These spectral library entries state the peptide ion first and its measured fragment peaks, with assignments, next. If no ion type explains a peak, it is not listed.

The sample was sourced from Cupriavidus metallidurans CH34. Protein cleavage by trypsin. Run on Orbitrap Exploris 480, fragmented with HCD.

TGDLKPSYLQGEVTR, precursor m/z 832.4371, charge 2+
(175.118,39) [y1]
(201.124,20) [internal-VT]
(242.185,43) [internal-LK]
(256.091,20) [b3-H2O]
(274.103,497) [b3]
(359.194,98) [a4]
(375.237,23) [y3]
(387.186,77) [b4]
(561.301,43) [y5]
(639.354,60) [y11++]
(695.901,22) [y12++]
(965.503,32) [y8]
(1052.540,46) [y9]
(1132.570,44) [y10-NH3]
(1149.586,1000) [y10]
(1277.671,45) [y11]
Reliability: 99%